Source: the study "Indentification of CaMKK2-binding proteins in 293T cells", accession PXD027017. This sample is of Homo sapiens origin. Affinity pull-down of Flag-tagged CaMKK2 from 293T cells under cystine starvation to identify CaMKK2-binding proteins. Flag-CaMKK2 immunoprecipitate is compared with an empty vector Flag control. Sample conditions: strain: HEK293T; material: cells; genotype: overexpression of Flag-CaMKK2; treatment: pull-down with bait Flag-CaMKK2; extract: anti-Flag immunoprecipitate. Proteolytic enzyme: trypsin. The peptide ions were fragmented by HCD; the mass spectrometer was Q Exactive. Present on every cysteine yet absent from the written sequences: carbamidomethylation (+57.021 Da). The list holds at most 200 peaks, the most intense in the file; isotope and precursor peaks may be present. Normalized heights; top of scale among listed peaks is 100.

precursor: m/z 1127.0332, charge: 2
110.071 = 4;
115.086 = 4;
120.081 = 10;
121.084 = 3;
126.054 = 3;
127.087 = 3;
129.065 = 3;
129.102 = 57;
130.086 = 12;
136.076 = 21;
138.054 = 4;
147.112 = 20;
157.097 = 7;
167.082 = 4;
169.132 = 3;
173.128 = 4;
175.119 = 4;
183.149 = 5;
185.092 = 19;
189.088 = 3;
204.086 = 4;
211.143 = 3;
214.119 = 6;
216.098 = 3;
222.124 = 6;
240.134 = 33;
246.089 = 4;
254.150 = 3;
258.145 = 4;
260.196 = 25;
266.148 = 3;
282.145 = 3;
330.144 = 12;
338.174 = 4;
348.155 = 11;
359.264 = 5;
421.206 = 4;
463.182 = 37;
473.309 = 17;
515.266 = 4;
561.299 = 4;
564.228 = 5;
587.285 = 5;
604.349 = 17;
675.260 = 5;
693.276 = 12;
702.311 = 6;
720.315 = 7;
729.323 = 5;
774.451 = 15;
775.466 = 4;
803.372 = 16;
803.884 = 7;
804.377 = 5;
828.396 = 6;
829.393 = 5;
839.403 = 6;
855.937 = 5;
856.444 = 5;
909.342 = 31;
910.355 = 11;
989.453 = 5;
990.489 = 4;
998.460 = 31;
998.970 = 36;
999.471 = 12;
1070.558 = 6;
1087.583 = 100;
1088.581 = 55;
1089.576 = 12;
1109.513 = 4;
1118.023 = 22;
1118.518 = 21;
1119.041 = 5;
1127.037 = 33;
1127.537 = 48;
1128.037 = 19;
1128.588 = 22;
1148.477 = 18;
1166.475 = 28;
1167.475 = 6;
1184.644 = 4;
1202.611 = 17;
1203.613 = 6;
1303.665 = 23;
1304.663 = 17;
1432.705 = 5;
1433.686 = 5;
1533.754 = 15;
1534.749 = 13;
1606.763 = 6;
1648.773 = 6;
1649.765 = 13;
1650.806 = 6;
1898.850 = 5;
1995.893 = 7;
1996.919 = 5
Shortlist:
- EKPSYDTETDPSEGLMNVLK: 99%
Mods: none | Chemical formula: C96H153N23O37S | Calculated mass: 2252.0518 Da | Error: +0.0 ppm | Protein match: Calcyclin-binding protein (CACYBP, Q9HB71) | Location: 177-196 | Neutral mass: 2252.052 Da | Residues whose order the peaks leave open: E1-K2, S4-Y5, P11-E13, G14-L15
Identified fragments:
| m/z | ion |
|---|---|
| 147.11 | y1 |
| 260.20 | y2 |
| 359.26 | y3 |
| 473.31 | y4 |
| 604.35 | y5 |
| 774.45 | y7 |
| 1087.58 | y10 |
| 1202.61 | y11 |
| 1303.67 | y12 |
| 1432.71 | y13 |
| 1533.75 | y14 |
| 1648.77 | y15 |
| 1898.85 | y17 |
| 1995.89 | y18 |
| 998.46 | y18++ |
| 258.15 | b2 |
| 720.32 | b6 |
| 1166.48 | b10 |
| 129.10 | y1-H2O |
| 130.09 | y1-NH3 |
| 1070.56 | y10-NH3 |
| 989.45 | y18-H2O++ |
| 240.13 | b2-H2O |
| 338.17 | b3-NH3 |
| 587.29 | b5-H2O |
| 702.31 | b6-H2O |
| 803.37 | b7-H2O |
| 1148.48 | b10-H2O |
| 1118.02 | precursor-H2O++ |
| 1127.04 | precursor++ |
| 157.10 | int(PS-CO) |
| 167.08 | int(PS-H2O) |
| 185.09 | int(PS) |
| 214.12 | int(NV) |
| 246.09 | int(MN) |
| 330.14 | int(PSY-H2O) |
| 348.16 | int(PSY) |
| 463.18 | int(PSYD) |
| 564.23 | int(PSYDT) |
| 693.28 | int(PSYDTE) |
| 136.08 | immonium Y |
| 804.38 | b7-H2O isotope |
| 998.97 | y18++ isotope |
| 999.47 | y18++ 2nd isotope |
| 1088.58 | y10 isotope |
| 1089.58 | y10 2nd isotope |
| 1118.52 | precursor-H2O++ isotope |
| 1127.54 | precursor++ isotope |
| 1128.04 | precursor++ 2nd isotope |
| 1167.48 | b10 isotope |
| 1203.61 | y11 isotope |
| 1304.66 | y12 isotope |
| 1534.75 | y14 isotope |